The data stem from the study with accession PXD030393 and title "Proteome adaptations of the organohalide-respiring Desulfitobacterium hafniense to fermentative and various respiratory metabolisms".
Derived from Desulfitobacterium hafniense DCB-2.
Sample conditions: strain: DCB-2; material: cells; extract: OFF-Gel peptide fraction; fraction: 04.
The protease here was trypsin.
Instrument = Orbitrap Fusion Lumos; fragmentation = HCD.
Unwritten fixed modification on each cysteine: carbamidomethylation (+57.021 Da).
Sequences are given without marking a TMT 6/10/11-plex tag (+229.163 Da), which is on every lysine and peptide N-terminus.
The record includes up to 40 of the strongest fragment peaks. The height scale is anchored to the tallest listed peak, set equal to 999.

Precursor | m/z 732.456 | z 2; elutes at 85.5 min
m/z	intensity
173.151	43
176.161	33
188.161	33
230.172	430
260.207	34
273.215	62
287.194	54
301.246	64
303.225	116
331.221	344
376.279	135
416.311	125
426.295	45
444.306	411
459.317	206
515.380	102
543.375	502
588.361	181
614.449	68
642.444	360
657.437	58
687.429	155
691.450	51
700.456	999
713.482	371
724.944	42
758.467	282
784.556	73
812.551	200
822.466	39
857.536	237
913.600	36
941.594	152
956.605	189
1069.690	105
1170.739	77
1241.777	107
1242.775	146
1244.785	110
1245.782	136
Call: TIVVAVEM[Oxidation]K
Conf.: 99%
PTMs: oxidation on M8
Theoretical neutral mass: 1462.8835 Da
Backbone bonds with an ion: 8 of 8
Observed mass: 1462.897 Da
Order taken from the database: none
Matched peaks:
230.172: whole tag
303.225: a1
331.221: b1
376.279: y1
416.311: a2
426.295: b2-H2O
444.306: b2
459.317: y2-CH4SO
515.380: a3
543.375: b3
588.361: y3-CH4SO
614.449: a4
642.444: b4
687.429: y4-CH4SO
700.456: parent-CH4SO++
713.482: b5
758.467: y5-CH4SO
784.556: a6
812.551: b6
822.466: y5
857.536: y6-CH4SO
913.600: a7
941.594: b7
956.605: y7-CH4SO
1069.690: y8-CH4SO